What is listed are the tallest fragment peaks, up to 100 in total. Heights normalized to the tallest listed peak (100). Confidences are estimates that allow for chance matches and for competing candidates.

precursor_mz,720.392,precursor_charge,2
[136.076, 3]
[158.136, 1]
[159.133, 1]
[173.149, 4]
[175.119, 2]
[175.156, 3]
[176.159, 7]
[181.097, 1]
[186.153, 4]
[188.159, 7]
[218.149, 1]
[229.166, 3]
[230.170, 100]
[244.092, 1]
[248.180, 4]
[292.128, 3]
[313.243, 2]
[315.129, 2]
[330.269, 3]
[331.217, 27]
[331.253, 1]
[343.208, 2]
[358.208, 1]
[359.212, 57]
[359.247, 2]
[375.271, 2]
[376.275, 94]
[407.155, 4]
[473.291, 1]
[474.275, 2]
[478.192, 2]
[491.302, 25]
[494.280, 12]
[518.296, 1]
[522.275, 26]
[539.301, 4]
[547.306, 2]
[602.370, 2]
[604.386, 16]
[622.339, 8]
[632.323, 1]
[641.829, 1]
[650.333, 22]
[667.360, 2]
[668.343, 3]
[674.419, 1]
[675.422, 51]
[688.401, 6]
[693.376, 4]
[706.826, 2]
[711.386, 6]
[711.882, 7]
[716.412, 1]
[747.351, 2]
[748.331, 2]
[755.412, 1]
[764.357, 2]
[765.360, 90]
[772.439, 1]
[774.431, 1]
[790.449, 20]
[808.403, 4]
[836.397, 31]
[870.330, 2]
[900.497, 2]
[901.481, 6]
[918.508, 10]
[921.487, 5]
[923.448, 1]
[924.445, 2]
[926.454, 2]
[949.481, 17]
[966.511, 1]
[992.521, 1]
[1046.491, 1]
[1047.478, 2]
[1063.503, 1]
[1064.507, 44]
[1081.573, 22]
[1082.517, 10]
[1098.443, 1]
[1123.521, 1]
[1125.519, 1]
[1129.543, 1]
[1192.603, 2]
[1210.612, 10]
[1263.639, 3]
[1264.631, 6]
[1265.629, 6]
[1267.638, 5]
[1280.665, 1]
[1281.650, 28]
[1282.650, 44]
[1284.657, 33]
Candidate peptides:
* (+229.16)-EYQDALDK(+229.16)	very high
Modifications: a TMT 6/10/11-plex tag on the N-terminus and a TMT 6/10/11-plex tag on K8
Chemical formula: C58[13C]8H104N12[15N]2O21
Theoretical neutral mass: 1438.7710 Da
Matched intensity: 74%
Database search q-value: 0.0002
From protein: Short stop, isoform H (shot, A1Z9J3)
Protein's organism: Drosophila melanogaster
Measured neutral mass: 1438.769 Da
Order not shown by the fragments: none
Matched peaks:
| m/z | ion |
|---|---|
| 136.076 | imm Y |
| 230.170 | cleaved tag |
| 244.092 | int. QD |
| 292.128 | int. YQ |
| 315.129 | int. QDA |
| 331.217 | a1 |
| 359.212 | b1 |
| 359.247 | y1-NH3 |
| 376.275 | y1 |
| 407.155 | int. YQD |
| 473.291 | y2-H2O |
| 474.275 | y2-NH3 |
| 478.192 | int. YQDA |
| 491.302 | y2 |
| 494.280 | a2 |
| 522.275 | b2 |
| 604.386 | y3 |
| 622.339 | a3 |
| 632.323 | b3-H2O |
| 650.333 | b3 |
| 675.422 | y4 |
| 711.386 | prec-H2O 2+ |
| 711.882 | prec-NH3 2+ |
| 747.351 | b4-H2O |
| 748.331 | b4-NH3 |
| 765.360 | b4 |
| 772.439 | y5-H2O |
| 790.449 | y5 |
| 808.403 | a5 |
| 836.397 | b5 |
| 900.497 | y6-H2O |
| 901.481 | y6-NH3 |
| 918.508 | y6 |
| 921.487 | a6 |
| 949.481 | b6 |
| 1046.491 | b7-H2O |
| 1047.478 | b7-NH3 |
| 1064.507 | b7 |
| 1081.573 | y7 |

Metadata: The sample was obtained from Drosophila melanogaster. Sample details: run type: fraction series; strain: w1118; material: thorax (skeletal muscle), male; mixed conditions: age 1 week and 8 weeks; fraction: 1. Proteolysis was carried out with trypsin. Instrument: Orbitrap Fusion (fragmentation by HCD).